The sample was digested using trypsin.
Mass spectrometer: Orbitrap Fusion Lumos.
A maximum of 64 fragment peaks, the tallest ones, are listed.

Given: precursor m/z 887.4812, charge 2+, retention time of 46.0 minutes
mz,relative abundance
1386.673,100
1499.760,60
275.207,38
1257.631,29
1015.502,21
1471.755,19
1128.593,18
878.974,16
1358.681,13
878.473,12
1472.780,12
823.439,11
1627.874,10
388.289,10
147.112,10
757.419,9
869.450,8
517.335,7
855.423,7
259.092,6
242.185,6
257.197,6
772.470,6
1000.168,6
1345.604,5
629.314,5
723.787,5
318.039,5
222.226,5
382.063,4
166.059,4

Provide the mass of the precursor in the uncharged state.
By the relation M = (m/z − 1.00728) × 2, M is 1772.948 Da.

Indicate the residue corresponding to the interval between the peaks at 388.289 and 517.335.
A difference of 129.046 is observed; it matches glutamate (E), residue mass 129.043.

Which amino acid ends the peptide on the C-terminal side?
K (lysine).

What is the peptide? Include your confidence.
ASTLLRDEELEEIKK
Posterior probability: 99%
Also possible: n/a

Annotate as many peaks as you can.
147.112 -> y1; 242.185 -> internal IK; 257.197 -> y2-H2O; 259.092 -> internal EE; 275.207 -> y2; 388.289 -> y3; 517.335 -> y4; 629.314 -> b11²⁺; 757.419 -> b7; 869.450 -> b8-NH3; 878.473 -> parent-H2O²⁺; 878.974 -> parent-NH3²⁺; 1015.502 -> b9; 1128.593 -> b10; 1257.631 -> b11; 1358.681 -> a12; 1386.673 -> b12; 1471.755 -> a13; 1499.760 -> b13; 1627.874 -> b14

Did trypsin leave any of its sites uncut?
2 missed, following R6 and K14.

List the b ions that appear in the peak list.
b7, b9, b10, b11, b12, b13 and b14.

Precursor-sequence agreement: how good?
By calculation the m/z is 887.4833, which means an error of -2.3 ppm.

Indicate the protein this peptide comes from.
Calcineurin B homologous protein 1 (CHP1, Q99653), residues 5 to 19.